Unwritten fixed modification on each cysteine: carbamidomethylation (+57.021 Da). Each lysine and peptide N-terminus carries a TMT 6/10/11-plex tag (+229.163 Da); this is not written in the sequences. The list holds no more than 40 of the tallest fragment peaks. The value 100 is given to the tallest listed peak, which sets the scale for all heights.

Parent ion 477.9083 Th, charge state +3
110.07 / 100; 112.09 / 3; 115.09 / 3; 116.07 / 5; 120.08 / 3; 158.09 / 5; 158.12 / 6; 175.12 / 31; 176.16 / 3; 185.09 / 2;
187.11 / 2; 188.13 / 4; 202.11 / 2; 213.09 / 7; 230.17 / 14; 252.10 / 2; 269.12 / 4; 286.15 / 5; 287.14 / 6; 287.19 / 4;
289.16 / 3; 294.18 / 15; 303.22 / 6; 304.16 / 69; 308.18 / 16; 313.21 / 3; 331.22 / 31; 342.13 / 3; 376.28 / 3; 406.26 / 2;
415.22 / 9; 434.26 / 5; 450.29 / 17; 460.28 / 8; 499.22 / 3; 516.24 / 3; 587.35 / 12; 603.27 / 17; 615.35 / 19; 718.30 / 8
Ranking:
  TFHVDSPDER (very strong)
Chemical formula: C59[13C]4H95N16[15N]O21 | Intensity explained: 86% | Cleavages seen: 7 of 9 | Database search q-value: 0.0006 | Protein: RAC-beta serine/threonine-protein kinase (Akt2, Q60823) | Measured neutral mass: 1430.703 Da | Stretches of unproven order: F2-H3, P7-D8
Interpreted peaks: 110.07 -> immonium H; 112.09 -> immonium R-NH3; 120.08 -> immonium F; 158.09 -> y1-NH3; 175.12 -> y1; 185.09 -> int SP; 213.09 -> int PD; 230.17 -> tag ion; 286.15 -> y2-H2O; 287.14 -> y2-NH3; 303.22 -> a1; 304.16 -> y2; 308.18 -> b3++; 331.22 -> b1; 342.13 -> int PDE; 415.22 -> b5++; 450.29 -> a2; 460.28 -> b2-H2O; 499.22 -> y4-NH3; 516.24 -> y4; 587.35 -> a3; 603.27 -> y5; 615.35 -> b3; 718.30 -> y6

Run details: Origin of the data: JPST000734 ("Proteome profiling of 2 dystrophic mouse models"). The sample was sourced from Mus musculus. Digestion protease: trypsin. These are HCD spectra acquired on Q Exactive.